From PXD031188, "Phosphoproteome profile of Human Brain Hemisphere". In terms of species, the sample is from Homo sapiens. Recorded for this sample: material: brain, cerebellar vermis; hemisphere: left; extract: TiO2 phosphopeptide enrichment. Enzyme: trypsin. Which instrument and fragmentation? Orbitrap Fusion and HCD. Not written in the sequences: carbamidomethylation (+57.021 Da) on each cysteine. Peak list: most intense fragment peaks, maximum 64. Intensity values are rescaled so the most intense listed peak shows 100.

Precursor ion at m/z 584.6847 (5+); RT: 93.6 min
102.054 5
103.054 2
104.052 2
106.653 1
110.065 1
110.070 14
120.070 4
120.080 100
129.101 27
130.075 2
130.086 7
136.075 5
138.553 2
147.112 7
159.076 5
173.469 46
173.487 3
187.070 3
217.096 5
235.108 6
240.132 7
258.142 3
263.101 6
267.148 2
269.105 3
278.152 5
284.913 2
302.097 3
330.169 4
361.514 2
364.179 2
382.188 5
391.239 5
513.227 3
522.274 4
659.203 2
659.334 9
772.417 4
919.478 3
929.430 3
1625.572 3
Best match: FDADEKGYIEEKELDAFFLHMLMK (highly likely)
Mods: none
Calculated monoisotopic mass: 2918.3871 Da
Precursor mass error: +0.0 ppm
Intensity explained: 73%
Bond coverage: 8 of 23
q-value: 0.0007
Species: Homo sapiens
Precursor neutral mass: 2918.387 Da
Order not fixed by the main ion series: F1-D2, A3-F17
Fragment annotation: y1 at 147.112 | y2 at 278.152 | y3 at 391.239 | y4 at 522.274 | y5 at 659.334 | y5++ at 330.169 | y6 at 772.417 | y6+++ at 258.142 | y7 at 919.478 | b2 at 263.101 | y1-H2O at 129.101 | y1-NH3 at 130.086 | a2 at 235.108 | internal DA-CO at 159.076 | internal DA at 187.070 | internal HM at 269.105 | internal DAD at 302.097 | internal LHM at 382.188 | internal HMLM at 513.227 | imm(E) at 102.054 | imm(M) at 104.052 | imm(H) at 110.070 | imm(F) at 120.080 | imm(Y) at 136.075